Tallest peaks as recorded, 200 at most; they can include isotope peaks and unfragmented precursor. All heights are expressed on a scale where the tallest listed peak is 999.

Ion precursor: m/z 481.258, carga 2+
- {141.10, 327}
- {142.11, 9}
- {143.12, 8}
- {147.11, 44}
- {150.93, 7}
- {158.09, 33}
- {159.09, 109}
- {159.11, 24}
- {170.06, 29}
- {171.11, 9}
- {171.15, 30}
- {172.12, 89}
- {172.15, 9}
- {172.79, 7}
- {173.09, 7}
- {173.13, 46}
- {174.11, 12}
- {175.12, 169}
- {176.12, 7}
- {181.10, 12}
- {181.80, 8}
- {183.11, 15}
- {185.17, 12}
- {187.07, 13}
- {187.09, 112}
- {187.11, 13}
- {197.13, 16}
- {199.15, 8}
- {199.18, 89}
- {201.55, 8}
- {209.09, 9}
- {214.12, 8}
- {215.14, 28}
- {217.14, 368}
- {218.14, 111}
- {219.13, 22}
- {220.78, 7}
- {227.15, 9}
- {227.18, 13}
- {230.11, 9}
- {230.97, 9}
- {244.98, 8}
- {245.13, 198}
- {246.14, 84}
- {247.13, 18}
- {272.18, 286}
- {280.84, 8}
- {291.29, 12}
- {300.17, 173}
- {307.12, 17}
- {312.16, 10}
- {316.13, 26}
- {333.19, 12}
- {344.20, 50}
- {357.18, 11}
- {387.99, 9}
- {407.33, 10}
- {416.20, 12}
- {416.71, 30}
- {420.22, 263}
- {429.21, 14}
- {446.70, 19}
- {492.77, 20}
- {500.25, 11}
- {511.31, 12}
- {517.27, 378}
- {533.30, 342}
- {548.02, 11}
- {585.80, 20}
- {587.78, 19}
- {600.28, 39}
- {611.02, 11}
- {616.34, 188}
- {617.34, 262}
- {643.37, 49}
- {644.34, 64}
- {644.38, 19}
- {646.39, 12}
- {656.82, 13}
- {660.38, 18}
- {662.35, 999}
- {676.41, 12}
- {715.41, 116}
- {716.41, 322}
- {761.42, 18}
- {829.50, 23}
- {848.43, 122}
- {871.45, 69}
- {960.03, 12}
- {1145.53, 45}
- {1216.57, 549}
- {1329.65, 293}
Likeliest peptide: LWEISTGR
Posterior probability: 0.99
PTMs: none
Formula: C43H68N12O13
Calculated monoisotopic mass: 960.5029 Da
Cleavages seen: 6 of 7
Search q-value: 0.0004
Protein match: Cleavage stimulation factor subunit 1 (Cstf1, Q99LC2)
Taxon: Mus musculus
Observed mass: 960.501 Da
What each peak is:
y1: 175.12
y3: 333.19
y4: 420.22
y5: 533.30
y6: 662.35
y7: 848.43
b2: 300.17
b3: 429.21
y1-NH3: 158.09
y6-H2O: 644.34
y7-NH3++: 416.20
a2: 272.18
immonium W: 159.09
y1 isotope: 176.12

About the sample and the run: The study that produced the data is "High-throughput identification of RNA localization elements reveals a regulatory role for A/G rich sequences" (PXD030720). Source organism: Mus musculus. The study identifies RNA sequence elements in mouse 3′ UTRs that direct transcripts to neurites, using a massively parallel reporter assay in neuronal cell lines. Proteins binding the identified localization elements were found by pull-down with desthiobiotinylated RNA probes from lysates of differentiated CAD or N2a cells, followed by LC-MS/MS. Sample conditions: material: RNA pull-down eluate from differentiated neuronal cell lysate; extract: desthiobiotinylated RNA affinity purification. Proteolytic enzyme: trypsin. MS used: Q Exactive HF. These are deconvoluted peaks, so an ion of higher charge, the precursor included, can appear at its 1+ m/z.